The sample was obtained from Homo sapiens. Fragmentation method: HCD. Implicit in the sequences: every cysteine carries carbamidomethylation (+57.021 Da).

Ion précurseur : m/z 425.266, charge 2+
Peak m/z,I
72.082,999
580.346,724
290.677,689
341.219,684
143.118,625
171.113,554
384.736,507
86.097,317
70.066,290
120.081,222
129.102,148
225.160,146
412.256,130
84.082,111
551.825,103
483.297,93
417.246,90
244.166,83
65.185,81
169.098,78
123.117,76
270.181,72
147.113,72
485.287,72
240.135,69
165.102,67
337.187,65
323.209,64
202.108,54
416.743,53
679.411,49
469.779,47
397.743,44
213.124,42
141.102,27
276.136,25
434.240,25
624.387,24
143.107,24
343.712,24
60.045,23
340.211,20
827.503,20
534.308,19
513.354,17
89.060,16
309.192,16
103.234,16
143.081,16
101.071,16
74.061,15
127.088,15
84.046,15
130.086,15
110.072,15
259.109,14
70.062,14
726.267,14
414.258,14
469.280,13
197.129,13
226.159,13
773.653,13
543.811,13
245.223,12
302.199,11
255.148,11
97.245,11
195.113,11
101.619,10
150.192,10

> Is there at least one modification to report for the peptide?
Yes, the peptide carries acetylation on the N-terminus.

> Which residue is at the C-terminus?
Lysine (K).

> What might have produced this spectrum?
[Acetyl]-KVPAAPPK (confidence 90%) or K[Acetyl]VPAAPPK (confidence 10%)

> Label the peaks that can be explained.
imm P at 70.066, imm V at 72.082, imm K-NH3 at 84.082, y(1)-H2O at 129.102, y(1)-NH3 at 130.086, int PA-CO at 141.102, int AA at 143.081, a(1) at 143.118, y(1) at 147.113, int PA at 169.098, b(1) at 171.113, int PP at 195.113, int VP at 197.129, int PAA at 240.135, y(2) at 244.166, b(2) at 270.181, y(6)^2+ at 290.677, y(3)-H2O at 323.209, int PAAP at 337.187, y(7)^2+ at 340.211, y(3) at 341.219, y(4) at 412.256, int PAAPP at 434.240, y(5) at 483.297, y(6) at 580.346, y(7) at 679.411

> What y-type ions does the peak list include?
y1, y2, y3, y4, y5, y6 and y7.